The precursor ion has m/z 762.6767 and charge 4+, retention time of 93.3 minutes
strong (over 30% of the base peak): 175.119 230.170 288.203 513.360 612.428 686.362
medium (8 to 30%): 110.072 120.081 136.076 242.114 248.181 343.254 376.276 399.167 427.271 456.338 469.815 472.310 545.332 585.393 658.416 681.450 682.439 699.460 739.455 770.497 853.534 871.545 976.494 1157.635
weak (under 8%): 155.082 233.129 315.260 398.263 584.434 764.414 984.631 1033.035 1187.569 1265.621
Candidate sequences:
#1 [TMT6plex]-LLGVSATLINK[TMT6plex]YEGSEIDPWDIR | 0.99
Elemental formula: C133[13C]8H225N31[15N]2O41
Calculated monoisotopic mass: 3046.6745 Da
Precursor error: +1.1 ppm
Intensity explained: 74%
Cleavages seen: 12 of 22
Source protein: Uncharacterized protein (Synpcc7942_0013, Q31SC4)
Taxon: Synechococcus elongatus
Precursor neutral mass: 3046.678 Da
Stretches of unproven order: I9-E13, G14-D18, P19-D21
Marked peaks: 175.119 -> y1+ +R, 288.203 -> y2+ +I, 686.362 -> y5+ +PWD, 1187.569 -> y10+, 343.254 -> b1+ +[TMT6plex]-L, 456.338 -> b2+ +L, 513.360 -> b3+ +G, 612.428 -> b4+ +V, 699.460 -> b5+ +S, 770.497 -> b6+ +A, 871.545 -> b7+ +T, 984.631 -> b8+ +L, 681.450 -> b5-H2O+, 853.534 -> b7-H2O+, 315.260 -> a1+, 584.434 -> a4+, 399.167 -> internal DPW, 472.310 -> internal NK[TMT6plex], 585.393 -> internal INK[TMT6plex], 764.414 -> internal NK[TMT6plex]YE, 136.076 -> immonium Y, 230.170 -> whole tag

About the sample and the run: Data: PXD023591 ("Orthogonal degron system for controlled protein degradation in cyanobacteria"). Organism: Synechococcus elongatus PCC 7942 = FACHB-805. The sample: strain: PCC 7942; method: TMT labelling, nanoLC-MS/MS Q Exactive HF-X, HCD DDA; mixed conditions: uninduced, 2 h induced, 4 h induced degron system (3 replicates each). Cleavage enzyme: trypsin.